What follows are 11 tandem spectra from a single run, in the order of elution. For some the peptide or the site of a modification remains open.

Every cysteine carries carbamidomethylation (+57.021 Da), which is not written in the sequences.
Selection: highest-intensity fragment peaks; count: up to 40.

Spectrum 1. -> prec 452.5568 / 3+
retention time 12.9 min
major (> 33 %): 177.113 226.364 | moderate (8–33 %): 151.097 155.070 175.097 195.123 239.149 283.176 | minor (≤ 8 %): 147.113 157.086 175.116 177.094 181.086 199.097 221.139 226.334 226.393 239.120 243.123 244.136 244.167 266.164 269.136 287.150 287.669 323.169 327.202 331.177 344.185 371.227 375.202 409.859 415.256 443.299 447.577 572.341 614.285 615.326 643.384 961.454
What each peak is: {"y1 +R": 175.116, "y3 +AE": 375.202, "y5^2 +AK": 287.669, "y8 +EEE": 961.454, "y10^2 +HE": 614.285, "y10^3": 409.859, "b2 +KH": 266.164}
First choice: KHEEEEAKAER
Confidence in the match: 70%
Other possibilities: other (30%)

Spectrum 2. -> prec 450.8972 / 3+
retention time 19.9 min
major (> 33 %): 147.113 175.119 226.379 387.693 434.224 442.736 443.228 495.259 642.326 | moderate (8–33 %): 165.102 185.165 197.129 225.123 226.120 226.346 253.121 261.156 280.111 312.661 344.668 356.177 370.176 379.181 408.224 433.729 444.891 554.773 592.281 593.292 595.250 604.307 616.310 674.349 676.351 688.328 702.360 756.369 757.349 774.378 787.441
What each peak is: {"y1 +R": 175.119, "y5": 616.310, "y7^2 +HL": 433.729, "precursor-H2O^3": 444.891}
First choice: QQDLHLESPQR
Confidence in the match: 35%
Other possibilities: other (65%)

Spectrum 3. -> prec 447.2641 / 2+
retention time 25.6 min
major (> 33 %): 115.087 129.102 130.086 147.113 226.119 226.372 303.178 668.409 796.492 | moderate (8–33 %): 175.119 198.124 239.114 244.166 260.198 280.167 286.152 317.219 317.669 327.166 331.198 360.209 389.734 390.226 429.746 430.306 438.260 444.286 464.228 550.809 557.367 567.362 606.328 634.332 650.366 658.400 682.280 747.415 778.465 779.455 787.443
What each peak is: none made
First choice: unknown

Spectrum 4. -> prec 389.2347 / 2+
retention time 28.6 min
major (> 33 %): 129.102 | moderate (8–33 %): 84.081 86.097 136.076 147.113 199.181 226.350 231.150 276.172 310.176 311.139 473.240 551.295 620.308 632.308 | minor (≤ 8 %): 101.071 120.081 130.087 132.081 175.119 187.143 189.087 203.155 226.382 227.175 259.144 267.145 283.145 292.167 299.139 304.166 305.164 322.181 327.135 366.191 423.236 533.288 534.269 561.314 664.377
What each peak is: none made
First choice: none found

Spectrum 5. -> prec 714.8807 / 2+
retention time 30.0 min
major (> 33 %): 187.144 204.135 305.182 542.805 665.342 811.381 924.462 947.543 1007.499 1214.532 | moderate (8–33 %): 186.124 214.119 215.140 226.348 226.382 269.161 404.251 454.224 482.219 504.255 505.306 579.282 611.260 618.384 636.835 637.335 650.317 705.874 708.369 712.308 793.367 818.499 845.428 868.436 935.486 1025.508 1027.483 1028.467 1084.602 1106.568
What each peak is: {"y2 +GK": 204.135, "y3 +T": 305.182, "y4 +V": 404.251, "y6 +LT": 618.384, "y8 +TV": 818.499, "y9 +E": 947.543, "y10 +H": 1084.602, "y10^2": 542.805, "y12^2 +GM": 636.835, "y13^2 +G": 665.342, "b3 +VGG": 214.119, "b5 +MH": 482.219, "b6 +E": 611.260, "b7 +T": 712.308, "b8 +V": 811.381, "b9 +L": 924.462, "b10 +T": 1025.508, "b8-H2O": 793.367, "b10-H2O": 1007.499, "b10-H2O^2": 504.255, "b11-H2O": 1106.568, "a3": 186.124, "a5": 454.224, "precursor-H2O^2": 705.874, "int(LT-CO)": 187.144, "int(LT)": 215.140, "y12^2 13C": 637.335}
First choice: VGGMHETVLTVTGK
Confidence in the match: 99%
Chemical formula: C61H105N17O20S
Theoretical neutral mass: 1427.7442 Da
Bonds covered: 12 of 13
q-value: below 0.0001
Protein match: Supervillin (SVIL, O95425)
Protein's organism: Homo sapiens

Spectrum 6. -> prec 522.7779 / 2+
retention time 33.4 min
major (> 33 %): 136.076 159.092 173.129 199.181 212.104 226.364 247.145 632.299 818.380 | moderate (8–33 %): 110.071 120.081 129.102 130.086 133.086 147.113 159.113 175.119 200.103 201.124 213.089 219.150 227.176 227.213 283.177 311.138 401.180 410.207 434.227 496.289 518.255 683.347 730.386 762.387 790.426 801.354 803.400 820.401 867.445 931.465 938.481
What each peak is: {"y1 +K": 147.113, "y4 +NQE": 518.255, "y5 +N": 632.299, "y6 +W": 818.380, "y7 +L": 931.465, "b2 +LL": 227.176, "y1-H2O": 129.102, "y1-NH3": 130.086, "y6-NH3": 801.354, "y6-NH3^2": 401.180, "a2": 199.181, "Imm-W": 159.092}
First choice: LLWNNQEK
Confidence in the match: 95%
Chemical formula: C47H73N13O14
Theoretical neutral mass: 1043.5400 Da
Bonds covered: 5 of 7
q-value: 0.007
Protein match: Neurofibromin (NF1, P21359)
Protein's organism: Homo sapiens

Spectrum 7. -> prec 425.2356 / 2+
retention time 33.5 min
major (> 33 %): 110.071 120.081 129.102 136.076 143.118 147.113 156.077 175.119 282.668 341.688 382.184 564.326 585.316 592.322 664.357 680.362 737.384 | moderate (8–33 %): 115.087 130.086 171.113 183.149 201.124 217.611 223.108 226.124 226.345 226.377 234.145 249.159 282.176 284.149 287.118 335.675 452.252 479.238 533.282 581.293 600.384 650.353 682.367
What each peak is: none made
First choice: no confident match

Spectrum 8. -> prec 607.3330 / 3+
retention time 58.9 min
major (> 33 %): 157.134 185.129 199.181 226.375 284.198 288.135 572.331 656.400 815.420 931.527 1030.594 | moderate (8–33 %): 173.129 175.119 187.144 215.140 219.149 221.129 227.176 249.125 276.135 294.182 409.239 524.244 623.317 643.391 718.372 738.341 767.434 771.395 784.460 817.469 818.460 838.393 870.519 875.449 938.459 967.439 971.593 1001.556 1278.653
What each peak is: none made
First choice: not identified

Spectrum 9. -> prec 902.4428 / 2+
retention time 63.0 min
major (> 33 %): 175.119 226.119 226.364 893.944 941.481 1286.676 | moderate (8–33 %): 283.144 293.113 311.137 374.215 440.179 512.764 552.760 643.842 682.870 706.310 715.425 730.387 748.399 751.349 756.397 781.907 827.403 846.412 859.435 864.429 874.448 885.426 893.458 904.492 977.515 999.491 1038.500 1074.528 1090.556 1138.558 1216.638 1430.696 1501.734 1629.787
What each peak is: {"y1 +R": 175.119, "y6": 748.399, "y8 +GV": 904.492, "y10 +GE": 1090.556, "y12 +PV": 1286.676, "y12^2": 643.842, "y14^2 +PQ": 756.397, "b2 +EY": 293.113, "b15": 1629.787, "y6-H2O": 730.387, "b10-H2O": 1038.500, "precursor-NH3^2": 893.944}
First choice: EYPQPVGEGVPSLEFR
Confidence in the match: 65%
Other possibilities: other (35%)

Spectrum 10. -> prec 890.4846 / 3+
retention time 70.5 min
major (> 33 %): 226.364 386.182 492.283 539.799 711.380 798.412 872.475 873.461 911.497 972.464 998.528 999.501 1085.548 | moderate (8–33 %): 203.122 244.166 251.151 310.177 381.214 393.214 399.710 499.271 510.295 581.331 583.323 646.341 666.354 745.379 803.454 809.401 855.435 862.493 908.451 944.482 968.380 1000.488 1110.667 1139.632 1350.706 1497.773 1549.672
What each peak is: none made
First choice: none found

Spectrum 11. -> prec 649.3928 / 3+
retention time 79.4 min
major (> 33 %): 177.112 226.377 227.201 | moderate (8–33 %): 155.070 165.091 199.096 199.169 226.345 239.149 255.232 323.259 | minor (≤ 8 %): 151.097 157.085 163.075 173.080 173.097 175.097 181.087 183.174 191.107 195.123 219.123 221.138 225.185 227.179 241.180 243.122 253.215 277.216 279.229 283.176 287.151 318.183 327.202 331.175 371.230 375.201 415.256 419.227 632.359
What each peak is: none made
First choice: not identified

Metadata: Species: Homo sapiens. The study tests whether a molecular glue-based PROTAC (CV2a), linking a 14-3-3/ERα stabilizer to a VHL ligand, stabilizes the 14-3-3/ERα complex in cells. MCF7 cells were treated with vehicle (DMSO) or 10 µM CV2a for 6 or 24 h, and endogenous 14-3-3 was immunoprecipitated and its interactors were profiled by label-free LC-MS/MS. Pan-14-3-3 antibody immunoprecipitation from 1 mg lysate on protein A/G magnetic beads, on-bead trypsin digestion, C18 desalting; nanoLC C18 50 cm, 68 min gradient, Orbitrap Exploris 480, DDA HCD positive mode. The sample: strain: MCF7; material: cells; extract: pan-14-3-3 immunoprecipitation. Proteolytic enzyme: trypsin. The mass spectrometer used was Orbitrap Exploris 480, with HCD as the fragmentation method.